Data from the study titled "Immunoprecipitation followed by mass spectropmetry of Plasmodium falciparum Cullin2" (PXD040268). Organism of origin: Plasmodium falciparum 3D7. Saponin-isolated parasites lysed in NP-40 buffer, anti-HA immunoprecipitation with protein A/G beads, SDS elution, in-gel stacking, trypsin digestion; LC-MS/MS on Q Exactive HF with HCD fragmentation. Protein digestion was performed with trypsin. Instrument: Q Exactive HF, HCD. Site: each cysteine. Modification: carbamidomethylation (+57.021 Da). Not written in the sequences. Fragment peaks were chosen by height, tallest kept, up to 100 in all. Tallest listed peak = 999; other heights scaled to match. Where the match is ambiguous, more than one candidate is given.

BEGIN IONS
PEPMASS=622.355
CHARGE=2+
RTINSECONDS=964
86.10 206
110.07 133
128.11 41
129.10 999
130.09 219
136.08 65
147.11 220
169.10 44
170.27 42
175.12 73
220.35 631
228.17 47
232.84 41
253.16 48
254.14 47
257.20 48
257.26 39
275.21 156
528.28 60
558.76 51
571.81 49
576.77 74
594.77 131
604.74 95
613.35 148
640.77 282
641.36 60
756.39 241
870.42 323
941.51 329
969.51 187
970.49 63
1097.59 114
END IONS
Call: [+42.0106]-LRSEIDNVKK
Assignment confidence: 0.45
Observed mass: 1242.695 Da
Annotated peaks: 86.10 is imm. L/I, 128.11 is a1, 129.10 is y1-H2O, 130.09 is y1-NH3, 147.11 is y1, 257.20 is y2-H2O, 275.21 is y2, 528.28 is b4, 613.35 is prec-H2O++, 641.36 is b5, 756.39 is b6, 870.42 is b7, 941.51 is a8, 969.51 is b8, 1097.59 is b9